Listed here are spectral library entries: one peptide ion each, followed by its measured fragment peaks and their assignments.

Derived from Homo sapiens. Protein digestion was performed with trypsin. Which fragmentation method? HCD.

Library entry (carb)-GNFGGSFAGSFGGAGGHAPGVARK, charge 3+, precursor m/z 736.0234
172.0715	21	?
199.1806	8	?
215.0772	53	b2
230.0805	13	?
234.1241	6	?
311.1057	11	?
317.1253	8	?
334.1504	26	a3
362.1453	30	b3
402.1372	8	b4-NH3
419.1666	17	b4
445.2525	7	?
454.3053	6	?
476.1863	8	b5
523.7581	6	?
528.1876	5	?
545.2111	7	b6-H2O
546.2073	4	?
563.2247	5	b6
567.8088	9	y13++
576.2976	5	?
580.3004	4	?
582.3284	5	?
627.3942	23	y6
641.3401	9	y14++
641.8500	5	?
664.6651	7	y22+++
684.8594	12	y15++
692.2870	6	?
698.4349	7	y7
704.3525	15	?
710.0164	6	?
713.3704	50	y16++
724.3448	4	?
727.8724	5	?
729.6469	4	?
729.9861	7	?
730.3506	11	parent-NH3+++
744.3840	8	?
748.8882	47	y17++
778.4199	7	?
790.3936	5	?
801.9069	5	?
822.4227	36	y18++
845.4253	11	?
850.4254	8	?
865.9361	22	y19++
894.4514	38	y20++
909.4576	4	?
913.9572	10	y21-H2O++
918.4457	5	?
922.9617	100	y21++
931.4878	6	?
940.4096	6	?
949.5390	6	y10
990.0135	11	?
996.5018	13	y22++
1017.4829	9	?
1032.5361	7	?
1046.5116	8	?
1134.6096	8	y13
1159.5995	4	?
1160.5748	11	?
1218.5415	5	?
Probability correct: 0.99

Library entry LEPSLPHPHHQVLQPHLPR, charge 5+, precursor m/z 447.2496
157.0972	6	?
166.0612	9	?
167.0551	8	?
167.0812	8	?
173.1283	10	?
175.1192	6	y1
185.0921	12	?
207.1241	12	y5+++
215.1391	48	a2
223.0639	7	?
235.1189	41	?
243.1335	19	b2
247.1305	10	?
258.0977	11	?
272.1713	19	y2
275.1248	26	?
279.1617	25	?
310.1873	16	y5++
320.9188	8	?
356.2164	7	?
359.0283	25	?
361.0265	100	?
385.2571	11	y3
387.1983	12	?
394.1732	14	?
398.8607	15	?
399.1844	7	?
402.1868	10	?
420.1905	10	?
426.3618	13	?
426.5295	14	?
429.0914	6	?
431.0872	21	?
437.0274	12	?
437.1957	12	?
441.5632	7	?
465.8715	8	?
486.4243	11	?
486.9414	11	y12+++
487.2755	11	y12+++ M+1
498.2769	15	?
498.5282	16	?
498.7776	19	?
501.2458	6	?
522.3174	8	y4
529.2535	23	?
537.7841	7	?
549.2424	6	?
561.2509	14	?
564.9785	22	y14+++
565.7913	7	?
597.7859	11	?
612.8543	15	y10++
619.3677	55	y5
629.7794	7	?
631.6854	7	y16+++
636.3377	9	?
686.3862	6	?
729.9071	23	y12++
730.4076	24	y6-NH3
747.4320	9	y6
846.9577	7	y14++
860.5092	12	y7
959.5721	8	y8
Probability correct: 0.99

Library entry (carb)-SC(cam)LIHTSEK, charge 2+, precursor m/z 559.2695
84.0814	16	Imm-K-NH3
86.0971	26	Imm-L/I
102.0556	2	Imm-E
103.0506	5	a1
105.0663	12	?
110.0715	12	Imm-H
127.0866	3	?
129.1023	23	y1-H2O
130.0863	13	y1-NH3
131.0454	9	b1
133.0430	22	Imm-C(cam)
147.1127	38	y1
175.1185	7	?
182.0561	2	?
200.1027	29	?
239.1143	5	int. HT
244.1653	7	?
246.1257	4	?
248.0699	23	?
257.1607	2	?
260.1967	37	?
270.1440	7	?
271.1758	9	?
273.0648	32	b2-H2O
274.1865	14	?
276.1541	4	y2
285.1550	2	?
291.0755	20	b2
296.1232	3	?
299.1712	100	?
313.1504	20	?
359.2626	12	?
361.1537	12	?
363.1873	13	y3
387.1321	2	?
404.1590	24	b3
412.2550	13	?
414.2345	6	y7++
455.1864	4	int. HTSE
464.2352	30	y4
485.7425	5	?
494.2491	31	y8++
511.2415	4	?
515.3560	27	?
516.3031	15	?
528.7593	13	?
537.7659	72	?
541.3347	8	?
542.2938	9	?
550.2638	13	parent-H2O++
550.7572	24	parent-NH3++
552.3123	2	?
552.6313	8	?
577.2656	2	?
583.2900	11	?
601.2933	55	y5
654.3055	6	b5
696.3652	5	y6-H2O
714.3777	46	y6
786.3916	5	?
827.4614	32	y7
953.4112	3	b8-H2O
971.4271	2	b8
987.4854	8	y8
Probability correct: 0.99